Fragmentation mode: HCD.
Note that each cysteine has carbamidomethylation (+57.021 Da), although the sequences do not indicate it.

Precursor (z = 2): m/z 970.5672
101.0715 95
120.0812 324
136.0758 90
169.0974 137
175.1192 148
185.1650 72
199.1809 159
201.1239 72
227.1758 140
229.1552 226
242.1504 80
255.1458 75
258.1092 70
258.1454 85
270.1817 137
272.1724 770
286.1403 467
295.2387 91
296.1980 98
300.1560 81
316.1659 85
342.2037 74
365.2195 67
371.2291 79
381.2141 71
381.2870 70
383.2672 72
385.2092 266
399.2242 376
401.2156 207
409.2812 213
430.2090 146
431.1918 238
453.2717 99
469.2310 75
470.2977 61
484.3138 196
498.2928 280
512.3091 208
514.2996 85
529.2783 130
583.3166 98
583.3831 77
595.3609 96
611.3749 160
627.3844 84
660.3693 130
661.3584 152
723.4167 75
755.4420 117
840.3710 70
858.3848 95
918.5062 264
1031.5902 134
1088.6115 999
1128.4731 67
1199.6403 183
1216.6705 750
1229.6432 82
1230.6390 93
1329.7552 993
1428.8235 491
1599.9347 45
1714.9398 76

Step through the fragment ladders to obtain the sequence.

At charge 2+, a precursor m/z of 970.5672 gives a neutral mass of 1939.120 Da.

The y ions, taken from the C-terminus, build up from water plus a proton (19.018):
y1 175.1192: +156.1014 = R
y2 272.1724: +97.0532 = P
y3 401.2156: +129.0432 = E
y4 514.2996: +113.0840 = L/I
y5 627.3844: +113.0848 = L/I
y6 755.4420: +128.0576 = Q
y7 918.5062: +163.0642 = Y
y8 1031.5902: +113.0840 = L/I
y9 1088.6115: +57.0213 = G
y10 1216.6705: +128.0590 = Q
y11 1329.7552: +113.0847 = L/I
y12 1428.8235: +99.0683 = V
Remaining mass between the last y ion and MH+: 511.30 = unidentified residues

The b ions, taken from the N-terminus, build up from a proton (1.007):
b2 227.1758: +226.1685 = a gap consistent with L/I + L/I
b3 342.2037: +115.0279 = D
b4 399.2242: +57.0205 = G
b5 512.3091: +113.0849 = L/I
b6 611.3749: +99.0658 = V

Partial sequence: <226.1685>DGLVLQGLYQLLEPR. Each L may be isoleucine.

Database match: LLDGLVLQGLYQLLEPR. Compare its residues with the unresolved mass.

LL accounts for the 226.1685 gap (calc. 226.168).
Total: 1939.114 Da calculated, 1939.120 Da from the precursor.

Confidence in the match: 99%
Matched peaks:
  101.0715 imm. Q
  136.0758 imm. Y
  175.1192 y1
  199.1809 a2
  227.1758 b2
  242.1504 int(LQ)
  255.1458 y2-NH3
  270.1817 int(GLV)
  272.1724 y2
  286.1403 int(LDG)
  342.2037 b3
  371.2291 a4
  381.2141 b4-H2O
  383.2672 int(GLVL)
  385.2092 int(DGLV)
  399.2242 b4
  401.2156 y3
  453.2717 int(LLEP)
  484.3138 a5
  512.3091 b5
  514.2996 y4
  583.3831 a6
  611.3749 b6
  627.3844 y5
  755.4420 y6
  918.5062 y7
  1031.5902 y8
  1088.6115 y9
  1199.6403 y10-NH3
  1216.6705 y10
  1329.7552 y11
  1428.8235 y12